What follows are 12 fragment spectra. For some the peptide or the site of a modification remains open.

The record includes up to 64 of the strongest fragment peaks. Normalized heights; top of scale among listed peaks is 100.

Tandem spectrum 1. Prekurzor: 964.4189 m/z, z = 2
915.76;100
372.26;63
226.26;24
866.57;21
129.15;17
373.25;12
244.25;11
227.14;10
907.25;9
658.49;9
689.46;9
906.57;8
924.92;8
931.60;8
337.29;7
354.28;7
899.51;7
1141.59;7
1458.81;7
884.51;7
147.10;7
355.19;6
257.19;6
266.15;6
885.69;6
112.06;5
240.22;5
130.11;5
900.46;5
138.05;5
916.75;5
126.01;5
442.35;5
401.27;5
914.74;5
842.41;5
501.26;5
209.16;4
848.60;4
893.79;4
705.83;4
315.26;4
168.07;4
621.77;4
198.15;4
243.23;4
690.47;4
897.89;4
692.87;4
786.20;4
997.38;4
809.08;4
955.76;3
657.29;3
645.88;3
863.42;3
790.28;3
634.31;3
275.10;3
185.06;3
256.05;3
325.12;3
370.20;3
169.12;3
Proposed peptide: unidentified

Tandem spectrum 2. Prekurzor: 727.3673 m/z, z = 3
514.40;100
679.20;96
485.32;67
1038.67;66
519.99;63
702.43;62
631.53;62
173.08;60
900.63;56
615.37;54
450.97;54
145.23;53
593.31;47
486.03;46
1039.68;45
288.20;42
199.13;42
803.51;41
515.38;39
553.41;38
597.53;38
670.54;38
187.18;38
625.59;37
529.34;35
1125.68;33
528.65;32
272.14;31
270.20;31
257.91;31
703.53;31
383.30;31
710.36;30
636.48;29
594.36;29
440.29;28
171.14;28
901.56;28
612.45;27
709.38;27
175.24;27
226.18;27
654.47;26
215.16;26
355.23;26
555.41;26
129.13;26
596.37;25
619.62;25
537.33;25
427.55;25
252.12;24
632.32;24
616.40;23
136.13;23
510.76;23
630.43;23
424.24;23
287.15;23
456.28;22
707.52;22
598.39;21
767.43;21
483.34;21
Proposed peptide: TAPTALGITLSSS[Phospho]PTSTPELR [favoured]; TAPTALGITLSS[Phospho]SPTSTPELR [outside chance]
Localization is not certain.
Annotation for the leading candidate:
m/z 175.24: y1+
m/z 288.20: y2+
m/z 514.40: y4+
m/z 257.91: y4++
m/z 615.37: y5+
m/z 702.43: y6+
m/z 803.51: y7+
m/z 900.63: y8+
m/z 450.97: y8++
m/z 173.08: b2+
m/z 270.20: b3+
m/z 555.41: b6+
m/z 612.45: b7+
m/z 252.12: b3-H2O+
m/z 424.24: b5-H2O+
m/z 537.33: b6-H2O+
m/z 707.52: b8-H2O+
m/z 145.23: a2+
m/z 515.38: y4+ M+1
m/z 616.40: y5+ M+1
m/z 703.53: y6+ M+1
m/z 901.56: y8+ M+1

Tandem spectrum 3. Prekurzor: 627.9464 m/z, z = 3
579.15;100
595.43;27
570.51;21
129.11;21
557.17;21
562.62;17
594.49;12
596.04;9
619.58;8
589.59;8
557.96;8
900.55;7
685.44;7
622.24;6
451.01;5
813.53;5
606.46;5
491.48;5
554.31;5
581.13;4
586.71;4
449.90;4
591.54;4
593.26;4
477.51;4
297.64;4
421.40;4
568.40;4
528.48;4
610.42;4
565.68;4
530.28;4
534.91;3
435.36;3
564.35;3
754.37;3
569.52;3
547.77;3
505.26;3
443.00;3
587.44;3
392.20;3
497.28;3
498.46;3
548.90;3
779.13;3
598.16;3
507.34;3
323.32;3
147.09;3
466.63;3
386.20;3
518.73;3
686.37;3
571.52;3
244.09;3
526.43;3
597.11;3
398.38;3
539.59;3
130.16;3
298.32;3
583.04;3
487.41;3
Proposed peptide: KTHS[Phospho]S[Phospho]PALSQGHVTGSK [uncertain]; KT[Phospho]HSS[Phospho]PALSQGHVTGSK [uncertain]; KT[Phospho]HS[Phospho]SPALSQGHVTGSK [outside chance]
Localization is not certain.
Annotation for the leading candidate:
m/z 147.09: y1+
m/z 392.20: y4+
m/z 491.48: y5+
m/z 685.44: y7+
m/z 813.53: y8+
m/z 900.55: y9+
m/z 129.11: y1-H2O+
m/z 610.42: y6-H2O+
m/z 443.00: b8-H3PO4++
m/z 579.15: b11-H3PO4++
m/z 595.43: prec-H3PO4+++
m/z 686.37: y7+ M+1

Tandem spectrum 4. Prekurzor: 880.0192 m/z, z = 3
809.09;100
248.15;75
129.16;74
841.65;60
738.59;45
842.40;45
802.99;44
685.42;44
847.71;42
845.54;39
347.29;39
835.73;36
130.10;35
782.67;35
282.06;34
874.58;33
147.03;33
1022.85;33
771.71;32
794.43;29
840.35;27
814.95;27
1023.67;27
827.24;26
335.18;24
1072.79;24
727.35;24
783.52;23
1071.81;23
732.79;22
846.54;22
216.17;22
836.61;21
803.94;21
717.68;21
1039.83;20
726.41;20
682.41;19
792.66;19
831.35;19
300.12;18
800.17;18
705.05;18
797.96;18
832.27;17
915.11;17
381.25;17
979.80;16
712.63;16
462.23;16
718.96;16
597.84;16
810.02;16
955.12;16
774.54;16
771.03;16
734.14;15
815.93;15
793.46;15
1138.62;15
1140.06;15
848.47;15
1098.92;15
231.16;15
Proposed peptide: ETS[Phospho]VSKEDTDHEEKAS[Phospho]NEDVTK [uncertain]; ETSVS[Phospho]KEDTDHEEKAS[Phospho]NEDVTK [outside chance]; ET[Phospho]SVSKEDTDHEEKAS[Phospho]NEDVTK [outside chance]
Localization is not certain.
Annotation for the leading candidate:
m/z 147.03: y1+
m/z 248.15: y2+
m/z 347.29: y3+
m/z 462.23: y4+
m/z 734.14: y12++
m/z 231.16: b2+
m/z 726.41: b18+++
m/z 129.16: y1-H2O+
m/z 845.54: y8-H3PO4+
m/z 915.11: y16-H3PO4++
m/z 300.12: b3-H3PO4+
m/z 841.65: y14++ or b7+
m/z 847.71: prec-H3PO4+++
m/z 846.54: y8-H3PO4+ M+1

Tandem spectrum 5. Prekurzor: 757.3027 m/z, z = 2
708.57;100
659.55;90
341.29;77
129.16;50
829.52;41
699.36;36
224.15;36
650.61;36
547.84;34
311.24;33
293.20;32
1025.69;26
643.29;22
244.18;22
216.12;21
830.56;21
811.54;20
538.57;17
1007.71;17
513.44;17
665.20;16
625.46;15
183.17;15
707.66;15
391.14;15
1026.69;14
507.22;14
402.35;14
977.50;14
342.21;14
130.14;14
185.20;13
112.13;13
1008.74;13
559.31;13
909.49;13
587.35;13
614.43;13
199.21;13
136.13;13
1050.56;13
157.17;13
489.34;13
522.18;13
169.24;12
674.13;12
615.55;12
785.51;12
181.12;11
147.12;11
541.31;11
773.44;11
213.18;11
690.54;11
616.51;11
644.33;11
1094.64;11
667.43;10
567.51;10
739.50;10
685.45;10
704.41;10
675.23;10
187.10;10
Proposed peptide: S[Phospho]PGS[Phospho]PVGEGTGSPPK [uncertain]; SPGS[Phospho]PVGEGTGS[Phospho]PPK [outside chance]; S[Phospho]PGSPVGEGTGS[Phospho]PPK [outside chance]
Localization is not certain.
Annotation for the leading candidate:
m/z 147.12: y1+
m/z 244.18: y2+
m/z 341.29: y3+
m/z 643.29: y7+
m/z 829.52: y9+
m/z 1025.69: y11+
m/z 513.44: y11++
m/z 674.13: y14++
m/z 489.34: b4+
m/z 685.45: b6+
m/z 129.16: y1-H2O+
m/z 1094.64: y12-H3PO4+
m/z 547.84: y12-H3PO4++
m/z 224.15: b3-H3PO4+
m/z 391.14: b4-H3PO4+
m/z 587.35: b6-H3PO4+
m/z 773.44: b8-H3PO4+
m/z 708.57: prec-H3PO4++
m/z 830.56: y9+ M+1
m/z 1026.69: y11+ M+1

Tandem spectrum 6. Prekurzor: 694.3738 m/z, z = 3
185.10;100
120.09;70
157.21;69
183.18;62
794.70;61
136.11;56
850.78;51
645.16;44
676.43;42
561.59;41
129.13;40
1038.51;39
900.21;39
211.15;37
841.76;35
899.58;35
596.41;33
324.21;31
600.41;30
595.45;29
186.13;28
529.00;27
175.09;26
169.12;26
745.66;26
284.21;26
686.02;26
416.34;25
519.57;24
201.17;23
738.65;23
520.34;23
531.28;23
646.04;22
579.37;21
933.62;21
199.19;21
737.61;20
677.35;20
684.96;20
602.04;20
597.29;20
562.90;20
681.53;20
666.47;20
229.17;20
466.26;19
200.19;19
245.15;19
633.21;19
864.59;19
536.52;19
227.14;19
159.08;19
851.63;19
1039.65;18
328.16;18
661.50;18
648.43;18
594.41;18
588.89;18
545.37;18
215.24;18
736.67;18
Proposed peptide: AIVPILLDANVS[Phospho]TYDKIR [favoured]; AIVPILLDANVST[Phospho]YDKIR [outside chance]
Localization is not certain.
Annotation for the leading candidate:
m/z 175.09: y1+
m/z 416.34: y3+
m/z 531.28: y4+
m/z 681.53: y11++
m/z 794.70: y13++
m/z 899.58: y15++
m/z 633.21: y16+++
m/z 185.10: b2+
m/z 284.21: b3+
m/z 864.59: y7-H3PO4+
m/z 745.66: y13-H3PO4++
m/z 157.21: a2+
m/z 579.37: y9-H2O++ or a6+
m/z 600.41: y15+++ or y16-H3PO4+++
m/z 850.78: y14++ or y15-H3PO4++
m/z 136.11: imm. Y

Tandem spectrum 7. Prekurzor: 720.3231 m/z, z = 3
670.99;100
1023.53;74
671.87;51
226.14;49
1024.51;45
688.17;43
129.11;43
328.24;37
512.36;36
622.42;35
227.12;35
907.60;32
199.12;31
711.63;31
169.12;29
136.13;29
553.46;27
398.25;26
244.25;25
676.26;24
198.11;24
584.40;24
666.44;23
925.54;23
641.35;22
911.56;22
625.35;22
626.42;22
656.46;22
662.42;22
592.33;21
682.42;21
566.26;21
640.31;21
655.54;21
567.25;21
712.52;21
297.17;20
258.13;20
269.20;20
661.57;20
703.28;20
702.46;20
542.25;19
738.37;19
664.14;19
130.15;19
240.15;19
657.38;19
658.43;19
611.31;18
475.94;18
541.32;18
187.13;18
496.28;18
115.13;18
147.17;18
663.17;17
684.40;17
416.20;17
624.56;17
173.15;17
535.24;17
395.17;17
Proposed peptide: unidentified

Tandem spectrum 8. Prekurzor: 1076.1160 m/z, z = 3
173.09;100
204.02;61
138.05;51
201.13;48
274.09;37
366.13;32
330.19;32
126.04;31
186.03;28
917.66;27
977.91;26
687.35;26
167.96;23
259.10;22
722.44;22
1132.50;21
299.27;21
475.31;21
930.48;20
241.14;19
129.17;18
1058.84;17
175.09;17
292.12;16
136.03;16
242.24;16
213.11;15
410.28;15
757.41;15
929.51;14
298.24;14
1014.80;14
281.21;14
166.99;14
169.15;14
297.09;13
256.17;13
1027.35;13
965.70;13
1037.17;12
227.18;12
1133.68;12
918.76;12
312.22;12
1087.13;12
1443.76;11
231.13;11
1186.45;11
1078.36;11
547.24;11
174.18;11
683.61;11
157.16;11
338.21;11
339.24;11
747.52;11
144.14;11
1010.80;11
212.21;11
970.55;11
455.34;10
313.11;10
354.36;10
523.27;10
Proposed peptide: no confident match

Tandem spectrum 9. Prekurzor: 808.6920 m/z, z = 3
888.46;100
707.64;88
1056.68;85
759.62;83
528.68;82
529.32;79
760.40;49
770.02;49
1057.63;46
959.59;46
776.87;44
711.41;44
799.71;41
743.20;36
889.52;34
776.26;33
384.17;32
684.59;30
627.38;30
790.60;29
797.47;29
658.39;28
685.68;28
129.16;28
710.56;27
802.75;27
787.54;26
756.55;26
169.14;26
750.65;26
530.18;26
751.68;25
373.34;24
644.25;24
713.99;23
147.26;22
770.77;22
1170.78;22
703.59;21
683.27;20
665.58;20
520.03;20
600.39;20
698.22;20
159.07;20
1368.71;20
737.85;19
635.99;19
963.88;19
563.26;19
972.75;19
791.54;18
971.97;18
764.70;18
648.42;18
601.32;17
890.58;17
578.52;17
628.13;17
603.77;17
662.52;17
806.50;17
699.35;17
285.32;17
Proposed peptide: VSQS[Phospho]PSKDSEENPATEERPEK [uncertain]; VS[Phospho]QSPSKDSEENPATEERPEK [uncertain]
Localization is not certain.
Annotation for the leading candidate:
m/z 147.26: y1+
m/z 373.34: y3+
m/z 529.32: y4+
m/z 658.39: y5+
m/z 787.54: y6+
m/z 888.46: y7+
m/z 959.59: y8+
m/z 1056.68: y9+
m/z 971.97: y17++
m/z 563.26: b10++
m/z 1368.71: b12+
m/z 129.16: y1-H2O+
m/z 169.14: b2-H2O+
m/z 384.17: b4-H3PO4+
m/z 635.99: b12-H3PO4++
m/z 159.07: a2+
m/z 648.42: y17+++ or b6-H2O+
m/z 776.26: prec-H3PO4+++
m/z 802.75: prec-H2O+++
m/z 530.18: y4+ M+1
m/z 889.52: y7+ M+1
m/z 1057.63: y9+ M+1

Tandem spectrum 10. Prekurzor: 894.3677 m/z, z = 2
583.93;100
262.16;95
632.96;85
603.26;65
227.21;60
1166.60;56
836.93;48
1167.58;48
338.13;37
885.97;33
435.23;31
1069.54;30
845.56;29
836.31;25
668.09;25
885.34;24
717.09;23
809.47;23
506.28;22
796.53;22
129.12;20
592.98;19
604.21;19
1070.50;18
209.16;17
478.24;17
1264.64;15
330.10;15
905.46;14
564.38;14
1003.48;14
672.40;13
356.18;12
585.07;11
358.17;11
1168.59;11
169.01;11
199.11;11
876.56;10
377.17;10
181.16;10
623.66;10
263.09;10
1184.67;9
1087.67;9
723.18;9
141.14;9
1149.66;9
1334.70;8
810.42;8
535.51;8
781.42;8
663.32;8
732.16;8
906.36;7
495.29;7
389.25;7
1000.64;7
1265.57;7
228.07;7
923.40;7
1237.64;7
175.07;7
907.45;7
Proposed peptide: EPEPAPPYHS[Phospho]PEDSR [secure]
Annotation:
m/z 175.07: y1+
m/z 262.16: y2+
m/z 377.17: y3+
m/z 603.26: y5+
m/z 1070.50: y8+
m/z 1264.64: y10+
m/z 632.96: y10++
m/z 717.09: y12++
m/z 227.21: b2+
m/z 356.18: b3+
m/z 672.40: y6-H3PO4+
m/z 809.47: y7-H3PO4+
m/z 1069.54: y9-H3PO4+
m/z 1166.60: y10-H3PO4+
m/z 583.93: y10-H3PO4++
m/z 1237.64: y11-H3PO4+
m/z 1334.70: y12-H3PO4+
m/z 209.16: b2-H2O+
m/z 338.13: b3-H2O+
m/z 435.23: b4-H2O+
m/z 1000.64: b9-H2O+
m/z 1087.67: b10-H3PO4+
m/z 1184.67: b11-H3PO4+
m/z 592.98: b11-H3PO4++
m/z 199.11: a2+
m/z 506.28: y4+ or b5-H2O+
m/z 845.56: prec-H3PO4++
m/z 885.34: prec-H2O++
m/z 604.21: y5+ M+1
m/z 810.42: y7-H3PO4+ M+1

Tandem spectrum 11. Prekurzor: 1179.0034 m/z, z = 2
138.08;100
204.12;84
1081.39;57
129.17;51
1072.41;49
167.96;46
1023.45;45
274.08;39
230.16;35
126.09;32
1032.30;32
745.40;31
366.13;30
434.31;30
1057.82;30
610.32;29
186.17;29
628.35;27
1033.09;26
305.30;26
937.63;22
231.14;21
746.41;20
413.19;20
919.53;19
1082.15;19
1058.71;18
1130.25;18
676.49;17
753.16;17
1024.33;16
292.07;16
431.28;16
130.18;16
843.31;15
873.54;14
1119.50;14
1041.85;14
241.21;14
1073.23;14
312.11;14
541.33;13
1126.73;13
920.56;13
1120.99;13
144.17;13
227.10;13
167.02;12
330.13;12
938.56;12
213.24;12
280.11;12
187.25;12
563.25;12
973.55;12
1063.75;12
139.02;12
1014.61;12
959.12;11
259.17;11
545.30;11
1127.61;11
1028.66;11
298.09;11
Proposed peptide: EAETKS[Phospho]PLVS[Phospho]PSKS[Phospho]LEEGTK [uncertain]; EAETKSPLVS[Phospho]PS[Phospho]KS[Phospho]LEEGTK [outside chance]; EAETKS[Phospho]PLVSPS[Phospho]KS[Phospho]LEEGTK [outside chance]; EAETKS[Phospho]PLVS[Phospho]PS[Phospho]KSLEEGTK [outside chance]
Localization is not certain.
Annotation for the leading candidate:
m/z 305.30: y3+
m/z 434.31: y4+
m/z 563.25: y5+
m/z 676.49: y6+
m/z 843.31: y7+
m/z 1014.61: y17++
m/z 330.13: b3+
m/z 431.28: b4+
m/z 129.17: y1-H2O+
m/z 545.30: y5-H2O+
m/z 745.40: y7-H3PO4+
m/z 873.54: y8-H3PO4+
m/z 312.11: b3-H2O+
m/z 413.19: b4-H2O+
m/z 541.33: b5-H2O+
m/z 628.35: b6-H3PO4+
m/z 919.53: b8-NH3+
m/z 937.63: b9-H3PO4+
m/z 1130.25: prec-H3PO4++
m/z 920.56: b8-NH3+ M+1
m/z 938.56: b9-H3PO4+ M+1

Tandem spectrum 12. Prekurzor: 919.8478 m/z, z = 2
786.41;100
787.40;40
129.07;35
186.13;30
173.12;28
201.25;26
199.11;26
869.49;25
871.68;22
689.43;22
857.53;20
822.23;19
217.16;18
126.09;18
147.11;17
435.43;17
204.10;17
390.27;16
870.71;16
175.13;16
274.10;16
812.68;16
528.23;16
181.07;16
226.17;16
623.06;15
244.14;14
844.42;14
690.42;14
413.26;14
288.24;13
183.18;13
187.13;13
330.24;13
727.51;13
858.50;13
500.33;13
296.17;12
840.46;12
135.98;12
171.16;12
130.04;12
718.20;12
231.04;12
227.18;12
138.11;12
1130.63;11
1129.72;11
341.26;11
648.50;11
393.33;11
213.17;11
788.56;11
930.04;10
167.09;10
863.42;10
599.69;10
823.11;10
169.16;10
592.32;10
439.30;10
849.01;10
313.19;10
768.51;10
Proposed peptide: SLEDS[Phospho]PYT[Phospho]PPSDSQR [probable]
Annotation:
m/z 175.13: y1+
m/z 390.27: y3+
m/z 592.32: y5+
m/z 689.43: y6+
m/z 786.41: y7+
m/z 1130.63: y9+
m/z 201.25: b2+
m/z 330.24: b3+
m/z 869.49: y8-H3PO4+
m/z 435.43: y8-H3PO4++
m/z 183.18: b2-H2O+
m/z 173.12: a2+
m/z 135.98: imm. Y
m/z 787.40: y7+ M+1

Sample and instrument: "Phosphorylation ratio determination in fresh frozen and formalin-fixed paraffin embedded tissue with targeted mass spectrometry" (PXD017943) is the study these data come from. Material from Homo sapiens was analysed. Spectra were acquired on Orbitrap Fusion Lumos. Low-resolution MS/MS; allow 0.5 m/z on fragment masses.